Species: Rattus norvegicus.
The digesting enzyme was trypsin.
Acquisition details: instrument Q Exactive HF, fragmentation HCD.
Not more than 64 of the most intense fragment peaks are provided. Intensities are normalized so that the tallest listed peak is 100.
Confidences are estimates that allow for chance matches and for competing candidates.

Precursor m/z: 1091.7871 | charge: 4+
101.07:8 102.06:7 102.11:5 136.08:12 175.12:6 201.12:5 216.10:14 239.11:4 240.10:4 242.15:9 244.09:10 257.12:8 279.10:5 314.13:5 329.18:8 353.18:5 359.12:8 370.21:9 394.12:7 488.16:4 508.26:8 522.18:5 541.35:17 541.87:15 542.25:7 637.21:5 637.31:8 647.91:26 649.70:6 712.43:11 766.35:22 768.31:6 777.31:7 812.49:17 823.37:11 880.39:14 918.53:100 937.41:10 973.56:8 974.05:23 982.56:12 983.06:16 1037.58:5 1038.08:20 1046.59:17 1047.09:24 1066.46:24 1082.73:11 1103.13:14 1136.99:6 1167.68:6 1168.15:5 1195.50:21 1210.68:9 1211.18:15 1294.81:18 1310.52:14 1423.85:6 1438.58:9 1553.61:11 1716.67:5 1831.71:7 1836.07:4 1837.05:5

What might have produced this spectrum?
(tmt)-YDEEGGGEEDQDYDLSQLQQPDTVEPDAIK(tmt)PVGIR
How sure: 0.99
Close rivals: none

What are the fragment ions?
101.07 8 immonium Q
102.06 7 immonium E
102.11 5 ?
136.08 12 immonium Y
175.12 6 y(1)
201.12 5 int. LS
216.10 14 int. SQ
239.11 4 ?
240.10 4 ?
242.15 9 int. QL
244.09 10 int. DQ
257.12 8 int. QQ
279.10 5 int. DY
314.13 5 int. PDT
329.18 8 int. LSQ
353.18 5 ?
359.12 8 int. DQD
370.21 9 int. QLQ
394.12 7 int. DYD
488.16 4 int. EDQD
508.26 8 b(2)
522.18 5 int. DQDY
541.35 17 y(5)
541.87 15 y(8)(2+)
542.25 7 int. PDTVE
637.21 5 ?
637.31 8 b(3)
647.91 26 y(10)(2+)
649.70 6 ?
712.43 11 y(11)(2+)
766.35 22 b(4)
768.31 6 ?
777.31 7 ?
812.49 17 y(13)(2+)
823.37 11 b(5)
880.39 14 b(6)
918.53 100 y(15)(2+)
937.41 10 b(7)
973.56 8 ?
974.05 23 y(16)-17(2+)
982.56 12 y(16)(2+)
983.06 16 y(16)(2+)+i
1037.58 5 y(17)-18(2+)
1038.08 20 y(17)-17(2+)
1046.59 17 y(17)(2+)
1047.09 24 y(17)(2+)+i
1066.46 24 b(8)
1082.73 11 y(8)
1103.13 14 y(18)(2+)
1136.99 6 ?
1167.68 6 ?
1168.15 5 ?
1195.50 21 b(9)
1210.68 9 y(20)(2+)
1211.18 15 y(20)(2+)+i
1294.81 18 y(10)
1310.52 14 b(10)
1423.85 6 y(11)
1438.58 9 b(11)
1553.61 11 b(12)
1716.67 5 b(13)
1831.71 7 b(14)
1836.07 4 ?
1837.05 5 ?

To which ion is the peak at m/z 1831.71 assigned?
That's b(14) at m/z 1831.71, in other words the first 14 residues (YDEEGGGEEDQDYD), charge 1+.

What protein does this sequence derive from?
Cadherin-2 (Cdh2, Q9Z1Y3), residues 773 to 807.

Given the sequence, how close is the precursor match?
Computed m/z 1091.7828, giving +3.9 ppm error.